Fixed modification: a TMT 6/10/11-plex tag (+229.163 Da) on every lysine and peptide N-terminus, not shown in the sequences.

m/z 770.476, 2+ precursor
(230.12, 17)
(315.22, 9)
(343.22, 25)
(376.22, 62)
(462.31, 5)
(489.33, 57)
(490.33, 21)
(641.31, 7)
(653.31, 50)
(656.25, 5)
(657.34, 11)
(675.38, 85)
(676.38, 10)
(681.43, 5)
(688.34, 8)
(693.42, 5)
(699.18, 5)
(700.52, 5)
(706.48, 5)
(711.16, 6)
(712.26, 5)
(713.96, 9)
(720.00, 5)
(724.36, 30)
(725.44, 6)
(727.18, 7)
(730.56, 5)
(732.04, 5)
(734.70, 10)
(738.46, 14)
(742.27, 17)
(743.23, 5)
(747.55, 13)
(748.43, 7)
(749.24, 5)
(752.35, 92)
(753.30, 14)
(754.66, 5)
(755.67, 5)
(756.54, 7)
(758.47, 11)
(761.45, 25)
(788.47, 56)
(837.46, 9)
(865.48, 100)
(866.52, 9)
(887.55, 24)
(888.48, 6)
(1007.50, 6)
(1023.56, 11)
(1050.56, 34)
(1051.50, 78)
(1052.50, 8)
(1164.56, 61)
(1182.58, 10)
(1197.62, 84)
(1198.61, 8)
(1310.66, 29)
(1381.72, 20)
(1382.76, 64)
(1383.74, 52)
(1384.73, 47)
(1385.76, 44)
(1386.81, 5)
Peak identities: y1 at 376.22; y2 at 489.33; y3 at 675.38; y4 at 788.47; y5 at 887.55; y6 at 1050.56; y7 at 1197.62; b1 at 343.22; b3 at 653.31; b4 at 752.35; b5 at 865.48; b6 at 1051.50; b7 at 1164.56; y3-H2O at 657.34; a1 at 315.22; a2 at 462.31; a5 at 837.46; a6 at 1023.56; precursor-H2O++ at 761.45; y3 isotope at 676.38; b4 isotope at 753.30; b5 isotope at 866.52; y5 isotope at 888.48; b6 isotope at 1052.50; y7 isotope at 1198.61
Putative peptide: LFM[Dioxidation]VLWLK, high, 90%
PTMs: dioxidation on M3
Calculated mass: 1538.9300 Da
Explained intensity: 64%
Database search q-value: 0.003
Protein: Chloride intracellular channel protein 1 (CLIC1, O00299)
Protein positions: 30-37
Protein's organism: Homo sapiens
Precursor neutral mass: 1538.937 Da
Order taken from the database: none

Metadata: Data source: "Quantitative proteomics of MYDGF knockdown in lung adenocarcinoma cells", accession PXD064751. The sample was taken from Homo sapiens. Proteolytic enzyme: trypsin. The spectra come from Orbitrap Fusion Lumos, and fragmentation was by CID. Fragments were measured at unit resolution, so match them within 0.5 m/z.